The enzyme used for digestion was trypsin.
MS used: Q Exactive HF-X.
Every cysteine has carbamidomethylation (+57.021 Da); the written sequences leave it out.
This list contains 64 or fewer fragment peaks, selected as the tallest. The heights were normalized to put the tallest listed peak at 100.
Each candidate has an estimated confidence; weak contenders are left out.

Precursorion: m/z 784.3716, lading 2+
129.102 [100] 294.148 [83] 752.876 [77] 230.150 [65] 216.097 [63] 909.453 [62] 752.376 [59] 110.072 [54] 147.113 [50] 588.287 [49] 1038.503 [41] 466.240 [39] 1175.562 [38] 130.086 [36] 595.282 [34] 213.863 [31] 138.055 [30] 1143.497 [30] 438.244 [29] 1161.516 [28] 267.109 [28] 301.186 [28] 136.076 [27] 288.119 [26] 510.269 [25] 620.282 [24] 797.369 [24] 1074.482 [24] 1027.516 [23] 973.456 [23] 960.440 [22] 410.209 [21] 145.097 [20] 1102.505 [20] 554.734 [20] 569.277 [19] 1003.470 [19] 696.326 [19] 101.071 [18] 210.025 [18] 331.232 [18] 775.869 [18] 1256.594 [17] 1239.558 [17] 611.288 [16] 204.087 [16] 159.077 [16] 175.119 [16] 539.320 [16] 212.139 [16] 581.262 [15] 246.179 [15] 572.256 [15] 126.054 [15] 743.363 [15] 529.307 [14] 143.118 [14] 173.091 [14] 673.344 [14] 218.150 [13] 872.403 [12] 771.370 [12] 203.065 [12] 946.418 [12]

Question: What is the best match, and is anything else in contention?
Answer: SAGIHETTYNSIM(ox)K (very strong)

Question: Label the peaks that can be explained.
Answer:
m/z 110.072: Imm-H
m/z 129.102: y1-H2O
m/z 130.086: y1-NH3
m/z 136.076: Imm-Y
m/z 147.113: y1
m/z 159.077: b2
m/z 216.097: b3
m/z 230.150: y2-CH4SO
m/z 267.109: int HE
m/z 294.148: y2
m/z 438.244: a5
m/z 466.240: b5
m/z 572.256: b11-H2O++
m/z 581.262: b11++
m/z 588.287: y10-CH4SO++
m/z 595.282: b6
m/z 611.288: y10-H2O++
m/z 620.282: y10++
m/z 696.326: b7
m/z 752.376: prec-CH4SO++
m/z 752.876: prec-CH4SO++ isotope
m/z 771.370: y6
m/z 775.869: prec-NH3++
m/z 797.369: b8
m/z 872.403: y7
m/z 960.440: b9
m/z 973.456: y8
m/z 1038.503: y9-CH4SO
m/z 1074.482: b10
m/z 1102.505: y9
m/z 1143.497: b11-H2O
m/z 1161.516: b11
m/z 1175.562: y10-CH4SO
m/z 1239.558: y10
m/z 1256.594: b12-H2O

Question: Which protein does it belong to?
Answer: Actin (DPMN_146333, A0A9D4F5N1, Dreissena polymorpha), residues 359 to 372; number of other genes with the same peptide: 5.

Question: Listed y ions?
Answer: y1, y2, y6, y7, y8, y9 and y10.

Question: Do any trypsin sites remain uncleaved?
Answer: None.